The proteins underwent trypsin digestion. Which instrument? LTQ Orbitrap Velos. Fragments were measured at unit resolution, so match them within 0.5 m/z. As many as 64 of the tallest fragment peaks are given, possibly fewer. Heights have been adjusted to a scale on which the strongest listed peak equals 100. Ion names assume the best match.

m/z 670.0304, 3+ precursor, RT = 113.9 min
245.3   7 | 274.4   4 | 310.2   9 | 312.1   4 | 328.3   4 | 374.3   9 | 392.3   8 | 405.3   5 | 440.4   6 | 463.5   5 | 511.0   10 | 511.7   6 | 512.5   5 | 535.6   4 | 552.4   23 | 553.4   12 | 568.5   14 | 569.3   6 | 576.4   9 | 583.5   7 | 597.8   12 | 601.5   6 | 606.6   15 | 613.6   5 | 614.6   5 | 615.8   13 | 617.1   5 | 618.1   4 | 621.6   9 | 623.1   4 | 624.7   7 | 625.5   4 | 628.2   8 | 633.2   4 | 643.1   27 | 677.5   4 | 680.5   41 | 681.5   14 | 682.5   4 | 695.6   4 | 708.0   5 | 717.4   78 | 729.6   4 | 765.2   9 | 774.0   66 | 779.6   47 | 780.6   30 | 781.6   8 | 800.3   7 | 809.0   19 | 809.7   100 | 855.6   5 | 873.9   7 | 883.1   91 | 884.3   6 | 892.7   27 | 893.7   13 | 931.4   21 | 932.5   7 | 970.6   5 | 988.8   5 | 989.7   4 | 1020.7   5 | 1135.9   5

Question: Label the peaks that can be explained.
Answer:
245.3	b2
274.4	y2
374.3	b3-H2O
392.3	b3
405.3	y3
511.0	y8²⁺
552.4	y4
568.5	y9²⁺
576.4	b5
606.6	b11-H2O²⁺
615.8	b11²⁺
677.5	b6
680.5	y5
681.5	y5+i
779.6	y6
780.6	y6+i
809.0	y14²⁺
892.7	y7
893.7	y7+i
931.4	y16²⁺
1020.7	y8
1135.9	y9

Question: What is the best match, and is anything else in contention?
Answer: M[Oxidation]PFALTPVDKLVQFMVR (prob. 99%)

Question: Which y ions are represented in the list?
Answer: y2, y3, y4, y5, y6, y7, y8, y9, y14 and y16.